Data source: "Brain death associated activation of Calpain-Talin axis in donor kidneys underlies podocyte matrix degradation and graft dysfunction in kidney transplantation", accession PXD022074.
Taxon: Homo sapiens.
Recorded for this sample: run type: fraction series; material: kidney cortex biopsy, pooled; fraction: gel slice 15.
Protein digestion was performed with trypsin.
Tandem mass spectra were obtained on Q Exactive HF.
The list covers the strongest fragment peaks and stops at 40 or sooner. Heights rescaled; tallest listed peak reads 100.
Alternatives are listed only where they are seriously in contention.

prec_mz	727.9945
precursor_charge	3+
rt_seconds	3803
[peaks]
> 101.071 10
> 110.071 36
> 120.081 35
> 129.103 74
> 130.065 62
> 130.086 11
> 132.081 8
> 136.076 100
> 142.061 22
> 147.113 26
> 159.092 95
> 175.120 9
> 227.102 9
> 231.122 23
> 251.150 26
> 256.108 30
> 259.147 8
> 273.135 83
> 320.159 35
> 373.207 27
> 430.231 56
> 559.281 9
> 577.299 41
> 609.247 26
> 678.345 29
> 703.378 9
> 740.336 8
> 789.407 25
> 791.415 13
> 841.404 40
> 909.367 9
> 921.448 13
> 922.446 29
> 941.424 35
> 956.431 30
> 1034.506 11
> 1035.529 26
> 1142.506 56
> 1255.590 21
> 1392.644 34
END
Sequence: NWDDMKHLWDYTFGPEK
Estimated probability: 99%
Mods: none | Explained intensity: 71% | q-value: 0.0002 | Protein's organism: Homo sapiens | Residues whose order the peaks leave open: N1-W2, D3-K6, P15-E16
Ion assignments: immonium H 110.071 | immonium F 120.081 | y1-18 129.103 | y1-17 130.086 | immonium Y 136.076 | y1 147.113 | immonium W 159.092 | PE internal 227.102 | HL internal 251.150 | a2 273.135 | y3 373.207 | y4 430.231 | y5-18 559.281 | y5 577.299 | y6 678.345 | y7 841.404 | b7-18 909.367 | y15^2 941.424 | y8 956.431 | y9 1142.506 | y10 1255.590 | y11 1392.644